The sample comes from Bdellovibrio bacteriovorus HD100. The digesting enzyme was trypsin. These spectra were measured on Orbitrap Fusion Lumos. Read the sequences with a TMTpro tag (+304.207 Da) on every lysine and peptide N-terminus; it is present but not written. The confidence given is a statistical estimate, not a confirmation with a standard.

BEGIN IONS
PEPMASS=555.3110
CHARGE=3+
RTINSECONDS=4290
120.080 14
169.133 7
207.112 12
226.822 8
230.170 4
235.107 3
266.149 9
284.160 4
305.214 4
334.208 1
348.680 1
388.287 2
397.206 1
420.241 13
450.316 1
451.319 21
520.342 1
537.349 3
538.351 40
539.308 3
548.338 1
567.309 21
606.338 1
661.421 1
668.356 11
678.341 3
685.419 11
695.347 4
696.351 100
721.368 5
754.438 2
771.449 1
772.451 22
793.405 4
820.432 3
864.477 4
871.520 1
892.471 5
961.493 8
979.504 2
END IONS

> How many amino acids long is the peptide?
A total of 9 residues.

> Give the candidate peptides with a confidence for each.
DFEPVSFSK
Confidence: confident
Next best: nothing close

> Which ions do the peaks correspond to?
120.080 -> imm F; 207.112 -> internal SF-28; 235.107 -> internal SF; 266.149 -> internal PVS-18; 284.160 -> internal PVS; 305.214 -> intact tag; 334.208 -> y3-18^2+; 420.241 -> b1; 451.319 -> y1; 520.342 -> y2-18; 538.351 -> y2; 567.309 -> b2; 668.356 -> a3; 678.341 -> b3-18; 685.419 -> y3; 696.351 -> b3; 754.438 -> y4-18; 772.451 -> y4; 793.405 -> b4; 864.477 -> a5; 871.520 -> y5; 892.471 -> b5; 961.493 -> b6-18; 979.504 -> b6

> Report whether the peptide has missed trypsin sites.
None.

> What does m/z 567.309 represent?
m/z 567.309: b2, the first 2 residues (DF), charge 1+.

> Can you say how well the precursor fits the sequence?
Expected m/z 555.3111; deviation -0.1 ppm.

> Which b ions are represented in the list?
b1, b2, b3, b4, b5 and b6.